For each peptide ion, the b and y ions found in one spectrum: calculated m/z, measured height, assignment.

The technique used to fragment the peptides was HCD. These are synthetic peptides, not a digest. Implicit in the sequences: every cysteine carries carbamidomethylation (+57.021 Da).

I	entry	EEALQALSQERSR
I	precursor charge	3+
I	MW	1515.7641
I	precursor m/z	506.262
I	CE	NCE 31
# m/z (Th), height, assignment
175.119, 4, y(1)
259.092, 8, b(2)
330.130, 4, b(3)
338.180, 1, y(5)(2+)
381.696, 14, y(6)(2+)
418.252, 2, y(3)
438.238, 22, y(7)(2+)
473.757, 88, y(8)(2+)
537.786, 100, y(9)(2+)
594.328, 31, y(10)(2+)
629.847, 59, y(11)(2+)
694.368, 7, y(12)(2+)

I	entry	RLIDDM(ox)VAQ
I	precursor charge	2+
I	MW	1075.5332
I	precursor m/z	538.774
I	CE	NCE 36
# m/z (Th), height, assignment
147.076, 59, y(1)
218.114, 37, y(2)
270.192, 3, b(2)
307.169, 3, b(5)(2+)
380.687, 15, b(6)(2+)
383.277, 13, b(3)
498.303, 16, b(4)
613.330, 92, b(5)
760.366, 100, b(6)
859.434, 31, b(7)
930.471, 19, b(8)

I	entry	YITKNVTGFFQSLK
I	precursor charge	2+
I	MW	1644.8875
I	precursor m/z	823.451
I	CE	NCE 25
# m/z (Th), height, assignment
147.113, 14, y(1)
260.197, 9, y(2)
277.155, 29, b(2)
347.229, 21, y(3)
378.202, 20, b(3)
475.287, 11, y(4)
506.297, 14, b(4)
620.340, 19, b(5)
622.356, 16, y(5)
634.854, 29, y(11)(2+)
650.340, 3, b(11)(2+)
685.377, 100, y(12)(2+)
693.856, 5, b(12)(2+)
719.409, 30, b(6)
741.919, 9, y(13)(2+)
769.424, 6, y(6)
820.456, 12, b(7)
826.446, 29, y(7)
877.478, 3, b(8)
927.493, 68, y(8)
1024.546, 8, b(9)
1026.562, 32, y(9)
1140.605, 75, y(10)
1171.615, 5, b(10)
1268.700, 11, y(11)
1299.673, 5, b(11)
1369.747, 20, y(12)
1386.705, 4, b(12)
1499.789, 4, b(13)

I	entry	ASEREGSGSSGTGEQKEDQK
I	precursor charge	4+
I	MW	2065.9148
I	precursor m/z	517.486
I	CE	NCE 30
# m/z (Th), height, assignment
147.113, 5, y(1)
159.076, 33, b(2)
275.171, 36, y(2)
315.646, 6, b(6)(2+)
444.220, 8, b(4)
481.233, 16, y(8)(2+)
531.757, 14, y(9)(2+)
560.267, 52, y(10)(2+)
593.942, 17, y(17)(3+)
598.258, 6, b(18)(3+)
603.784, 55, y(11)(2+)
630.284, 21, b(6)
636.956, 77, y(18)(3+)
647.299, 31, y(12)(2+)
665.966, 100, y(19)(3+)
675.810, 24, y(13)(2+)
717.316, 19, b(7)
774.338, 20, b(8)
861.370, 22, b(9)
890.409, 15, y(17)(2+)
961.458, 10, y(8)